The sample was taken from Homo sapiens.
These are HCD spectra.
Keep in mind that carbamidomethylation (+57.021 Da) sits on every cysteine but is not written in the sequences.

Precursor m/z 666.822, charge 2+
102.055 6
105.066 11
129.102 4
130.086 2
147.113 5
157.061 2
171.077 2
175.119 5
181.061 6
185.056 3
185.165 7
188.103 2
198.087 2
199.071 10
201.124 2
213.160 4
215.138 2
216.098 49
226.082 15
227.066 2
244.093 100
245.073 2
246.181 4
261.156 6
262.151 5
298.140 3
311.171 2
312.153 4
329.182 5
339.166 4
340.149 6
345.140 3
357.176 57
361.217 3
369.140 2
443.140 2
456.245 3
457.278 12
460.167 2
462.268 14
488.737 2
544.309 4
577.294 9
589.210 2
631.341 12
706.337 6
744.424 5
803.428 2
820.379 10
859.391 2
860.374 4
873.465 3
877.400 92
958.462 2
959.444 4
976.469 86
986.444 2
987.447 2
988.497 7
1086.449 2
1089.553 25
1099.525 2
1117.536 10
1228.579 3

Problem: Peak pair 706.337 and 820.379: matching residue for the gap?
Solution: The match is asparagine (N): gap 114.042, residue mass 114.043.

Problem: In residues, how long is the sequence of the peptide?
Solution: It contains 12 residues.

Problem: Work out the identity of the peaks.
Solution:
102.055  imm E
175.119  y1
185.165  internal-IV-CO
201.124  internal-TV
213.160  internal-IV
216.098  a2
226.082  b2-H2O
227.066  b2-NH3
244.093  b2
262.151  y2
329.182  a3
339.166  b3-H2O
340.149  b3-NH3
357.176  b3
361.217  y3
456.245  b4
460.167  internal-NEDT
462.268  y4
488.737  y9++
577.294  y5
706.337  y6
820.379  y7
859.391  y8-H2O
860.374  y8-NH3
877.400  y8
958.462  y9-H2O
959.444  y9-NH3
976.469  y9
1089.553  y10

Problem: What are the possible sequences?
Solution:
- NEIVGNEDTVSR | 99%

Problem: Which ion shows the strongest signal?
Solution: Ion: b2. m/z: 244.093. Corresponds to the first 2 residues (NE), charge 1+.